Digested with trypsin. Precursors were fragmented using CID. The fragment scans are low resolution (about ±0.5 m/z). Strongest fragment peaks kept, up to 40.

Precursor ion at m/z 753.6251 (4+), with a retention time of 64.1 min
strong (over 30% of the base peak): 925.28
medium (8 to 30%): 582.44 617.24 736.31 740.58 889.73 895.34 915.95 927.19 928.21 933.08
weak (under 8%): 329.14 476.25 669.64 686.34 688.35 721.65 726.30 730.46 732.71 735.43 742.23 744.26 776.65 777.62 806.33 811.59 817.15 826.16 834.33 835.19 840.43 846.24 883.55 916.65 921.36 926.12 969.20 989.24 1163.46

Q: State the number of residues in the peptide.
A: A total of 27 residues.

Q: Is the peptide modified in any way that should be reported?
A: Yes. Reportable: oxidation on M25.

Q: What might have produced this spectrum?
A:
  SQIFSTAADNQPTVTIQVFEGERPM(+15.99)TK, secure

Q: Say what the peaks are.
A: {"y16++": 925.28, "y16+++": 617.24, "y25-H2O+++ or y25-NH3+++": 927.19, "y19+++": 736.31, "y24+++": 895.34, "y25+++": 933.08, "y16-H2O++": 915.95, "b11++": 582.44, "y13++": 776.65, "b7": 735.43, "b9": 921.36, "y17++": 989.24, "b4": 476.25, "y7": 834.33, "b3": 329.14, "y14++": 826.16, "b8": 806.33, "b11": 1163.46}

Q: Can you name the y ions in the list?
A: y7, y13, y14, y16, y17, y19, y24 and y25.

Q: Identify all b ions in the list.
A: b3, b4, b7, b8, b9 and b11.

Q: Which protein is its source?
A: Endoplasmic reticulum chaperone BIP (GRP78, Q75W49), residues 453 to 479 (not unique: other genes encoding it, 2).

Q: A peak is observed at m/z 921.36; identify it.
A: The peak at m/z 921.36 is b9: the first 9 residues (SQIFSTAAD), charge 1+.